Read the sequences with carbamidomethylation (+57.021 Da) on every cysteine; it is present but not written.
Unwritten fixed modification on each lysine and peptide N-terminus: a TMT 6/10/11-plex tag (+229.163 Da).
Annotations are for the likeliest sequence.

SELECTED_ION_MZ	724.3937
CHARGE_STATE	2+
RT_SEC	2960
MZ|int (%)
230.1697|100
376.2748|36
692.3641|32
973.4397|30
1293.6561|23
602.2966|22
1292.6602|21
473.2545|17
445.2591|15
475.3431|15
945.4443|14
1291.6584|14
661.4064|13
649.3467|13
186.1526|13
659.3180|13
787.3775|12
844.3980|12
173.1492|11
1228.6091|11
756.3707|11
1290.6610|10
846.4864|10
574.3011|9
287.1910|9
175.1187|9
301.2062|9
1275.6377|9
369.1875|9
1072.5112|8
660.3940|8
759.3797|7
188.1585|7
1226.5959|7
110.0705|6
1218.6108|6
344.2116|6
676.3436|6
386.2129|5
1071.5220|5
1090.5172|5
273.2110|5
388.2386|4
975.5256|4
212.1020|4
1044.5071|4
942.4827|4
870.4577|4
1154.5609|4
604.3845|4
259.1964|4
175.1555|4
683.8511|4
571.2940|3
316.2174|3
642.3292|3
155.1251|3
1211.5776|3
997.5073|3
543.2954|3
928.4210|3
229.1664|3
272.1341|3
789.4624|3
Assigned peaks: 230.1697 is tag ion; 259.1964 is a1+; 287.1910 is b1+; 316.2174 is a2+; 344.2116 is b2+; 376.2748 is y1+; 445.2591 is a3+; 473.2545 is b3+; 475.3431 is y2+; 574.3011 is a4+; 602.2966 is b4+; 604.3845 is y3+; 659.3180 is b5+; 661.4064 is y4+; 759.3797 is a6+; 787.3775 is b6+; 789.4624 is y5+; 844.3980 is b7+; 846.4864 is y6+; 945.4443 is a8+; 973.4397 is b8+; 975.5256 is y7+; 1044.5071 is a9+; 1072.5112 is b9+
Candidates, best first:
  GGEEGQGEVK	very strong, 99%
Mods: only the fixed ones | Calculated monoisotopic mass: 1446.7720 Da | Intensity explained: 55% | Bond coverage: 9 of 9 | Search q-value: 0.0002 | Source protein: Cerebellar degeneration-related protein 2-like (CDR2L, Q86X02)

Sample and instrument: Sample species: Homo sapiens. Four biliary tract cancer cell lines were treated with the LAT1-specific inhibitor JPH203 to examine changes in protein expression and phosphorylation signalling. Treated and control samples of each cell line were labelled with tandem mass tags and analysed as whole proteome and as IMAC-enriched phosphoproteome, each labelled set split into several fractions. Experimental condition: strain: KKU-055; material: biliary tract cancer cells; extract: whole proteome. The digest was prepared with trypsin. Acquisition was done on Q Exactive.